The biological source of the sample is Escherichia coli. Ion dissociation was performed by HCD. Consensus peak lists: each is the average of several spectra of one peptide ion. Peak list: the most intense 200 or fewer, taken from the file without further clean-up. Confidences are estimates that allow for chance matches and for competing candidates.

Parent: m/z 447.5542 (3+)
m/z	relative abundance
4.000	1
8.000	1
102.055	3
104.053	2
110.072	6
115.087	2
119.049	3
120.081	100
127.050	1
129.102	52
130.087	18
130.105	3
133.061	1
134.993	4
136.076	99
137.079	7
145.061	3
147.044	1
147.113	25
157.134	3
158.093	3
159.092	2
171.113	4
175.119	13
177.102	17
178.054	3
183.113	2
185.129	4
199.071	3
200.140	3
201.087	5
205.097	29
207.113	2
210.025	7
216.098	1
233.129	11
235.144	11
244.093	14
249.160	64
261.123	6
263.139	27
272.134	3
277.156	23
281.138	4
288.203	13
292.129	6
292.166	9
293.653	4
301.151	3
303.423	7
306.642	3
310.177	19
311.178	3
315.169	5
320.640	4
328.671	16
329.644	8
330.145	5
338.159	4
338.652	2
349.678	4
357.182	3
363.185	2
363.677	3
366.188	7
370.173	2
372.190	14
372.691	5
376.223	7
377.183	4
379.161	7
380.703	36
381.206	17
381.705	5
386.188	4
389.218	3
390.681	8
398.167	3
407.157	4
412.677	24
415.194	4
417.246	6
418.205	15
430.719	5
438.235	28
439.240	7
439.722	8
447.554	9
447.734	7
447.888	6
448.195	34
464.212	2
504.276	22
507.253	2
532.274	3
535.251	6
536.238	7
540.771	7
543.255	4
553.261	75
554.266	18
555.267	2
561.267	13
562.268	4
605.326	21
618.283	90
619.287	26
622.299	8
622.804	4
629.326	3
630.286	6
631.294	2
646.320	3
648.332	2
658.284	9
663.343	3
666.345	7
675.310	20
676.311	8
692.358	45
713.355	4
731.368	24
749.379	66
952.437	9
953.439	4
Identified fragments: 129.10 [y1-H2O], 130.09 [y1-NH3], 130.11 [y1-H2O isotope], 136.08 [Imm-Y], 137.08 [Imm-Y isotope], 147.11 [y1], 233.13 [a2], 244.09 [int(N[Deamidated]GA)], 261.12 [b2], 272.13 [b5-H2O²⁺], 281.14 [b5²⁺], 292.13 [int(GAY)], 292.17 [y2-H2O], 301.15 [int(KGD)], 310.18 [y2], 311.18 [y2 isotope], 329.64 [b6-NH3²⁺], 330.15 [b6-NH3²⁺ isotope], 338.16 [b6²⁺], 357.18 [int(IN[Deamidated]GA)], 372.19 [b3-NH3], 386.19 [b7-NH3²⁺], 389.22 [b3], 407.16 [int(N[Deamidated]GAY)], 415.19 [int(KGDN)], 438.24 [y4], 439.24 [y4 isotope], 447.55 [p³⁺], 447.89 [p³⁺ isotope], 464.21 [int(YKGD)], 536.24 [y5-NH3], 540.77 [y10²⁺], 543.26 [b5-H2O], 553.26 [y5], 554.27 [y5 isotope], 555.27 [y5 2nd isotope], 561.27 [b5], 562.27 [b5 isotope], 622.30 [y11²⁺], 622.80 [y11²⁺ isotope], 658.28 [b6-NH3], 666.35 [y6], 675.31 [b6], 676.31 [b6 isotope], 952.44 [y9], 953.44 [y9 isotope]
Possible sequences:
1. PYKGDNIN[Deamidated]GAYK	99%
Modifications: deamidation on N8 | Bond coverage: 9 of 11 | Order not fixed by the main ion series: G4-D5, G9-A10